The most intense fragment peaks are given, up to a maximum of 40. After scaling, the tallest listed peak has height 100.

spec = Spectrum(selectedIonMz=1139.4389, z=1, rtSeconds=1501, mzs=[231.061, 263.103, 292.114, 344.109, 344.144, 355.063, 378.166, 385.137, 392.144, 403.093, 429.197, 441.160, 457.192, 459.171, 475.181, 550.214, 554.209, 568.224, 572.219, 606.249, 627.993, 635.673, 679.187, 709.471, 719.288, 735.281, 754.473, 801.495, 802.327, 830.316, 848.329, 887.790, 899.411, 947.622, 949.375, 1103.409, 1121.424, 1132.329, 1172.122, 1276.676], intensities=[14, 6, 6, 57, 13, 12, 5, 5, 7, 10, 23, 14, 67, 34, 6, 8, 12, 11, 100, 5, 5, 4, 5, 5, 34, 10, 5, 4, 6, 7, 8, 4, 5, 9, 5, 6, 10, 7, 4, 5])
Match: [Acetyl]-ADDLDFETGD (very high, 99%)
Elemental formula: C47H66N10O23
Error: +1.2 ppm
Matched intensity: 76%
Cleavages seen: 6 of 9
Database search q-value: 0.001
Measured neutral mass: 1138.432 Da
Explained peaks:
572.219 → b5
457.192 → b4
344.109 → b3
719.288 → b6
459.171 → internal-DDLD
429.197 → a4
231.061 → internal-DD
344.144 → internal-DDL
554.209 → b5-H2O
568.224 → y5
1121.424 → precursor-H2O
550.214 → y5-H2O
848.329 → b7
830.316 → b7-H2O
392.144 → internal-DFE
263.103 → internal-DF
292.114 → y3
949.375 → b8
378.166 → internal-FET

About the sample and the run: In terms of species, the sample is from Homo sapiens. Sample details: strain: A375; material: melanoma cells; genotype: wild type; extract: MHC class I immunopeptides (mild acid elution); method: Orbitrap Astral, data dependent acquisition. Enzyme field: none; sample not digested. Tandem mass spectra were obtained by HCD.